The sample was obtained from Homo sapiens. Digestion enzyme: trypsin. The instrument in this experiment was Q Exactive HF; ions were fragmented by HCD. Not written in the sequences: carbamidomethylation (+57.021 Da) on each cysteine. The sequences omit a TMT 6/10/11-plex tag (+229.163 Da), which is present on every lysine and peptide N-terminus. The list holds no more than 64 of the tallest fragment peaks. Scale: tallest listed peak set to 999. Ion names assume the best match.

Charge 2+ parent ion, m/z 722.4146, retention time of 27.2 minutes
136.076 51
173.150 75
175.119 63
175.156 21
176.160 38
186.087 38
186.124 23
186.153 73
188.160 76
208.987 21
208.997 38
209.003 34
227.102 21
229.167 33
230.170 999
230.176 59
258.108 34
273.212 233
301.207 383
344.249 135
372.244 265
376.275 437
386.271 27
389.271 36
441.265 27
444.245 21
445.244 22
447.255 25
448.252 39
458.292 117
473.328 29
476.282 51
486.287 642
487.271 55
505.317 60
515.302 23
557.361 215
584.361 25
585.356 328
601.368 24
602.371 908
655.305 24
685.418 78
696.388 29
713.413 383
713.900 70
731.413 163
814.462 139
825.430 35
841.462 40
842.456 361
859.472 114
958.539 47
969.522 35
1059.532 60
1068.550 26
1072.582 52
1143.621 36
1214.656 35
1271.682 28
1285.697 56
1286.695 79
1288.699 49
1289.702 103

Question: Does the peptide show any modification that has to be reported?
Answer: Nope.

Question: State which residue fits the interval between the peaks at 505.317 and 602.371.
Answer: The gap is 97.054, which matches proline (P), residue mass 97.053.

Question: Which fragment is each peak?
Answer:
- internal-AN, 186.087
- internal-EP, 227.102
- cleaved tag, 230.170
- internal-QE, 258.108
- a1, 273.212
- b1, 301.207
- a2, 344.249
- b2, 372.244
- y1, 376.275
- a3, 458.292
- b3, 486.287
- y2, 505.317
- a4, 557.361
- y3-H2O, 584.361
- b4, 585.356
- y3, 602.371
- a5, 685.418
- b5-NH3, 696.388
- b5, 713.413
- precursor-NH3²⁺, 713.900
- y4, 731.413
- a6, 814.462
- b6-NH3, 825.430
- y5-H2O, 841.462
- b6, 842.456
- y5, 859.472
- y6, 958.539
- b8, 1068.550
- y7, 1072.582
- y8, 1143.621

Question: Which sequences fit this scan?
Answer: AANVQEPEK
Conf.: confident

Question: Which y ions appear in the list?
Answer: y1, y2, y3, y4, y5, y6, y7 and y8.

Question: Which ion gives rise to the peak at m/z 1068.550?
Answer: Peak m/z 1068.550 -> b8: the first 8 residues (AANVQEPE), charge 1+.

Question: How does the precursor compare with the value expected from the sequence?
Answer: Taking 722.4140 as the calculated m/z, the error equals +0.8 ppm.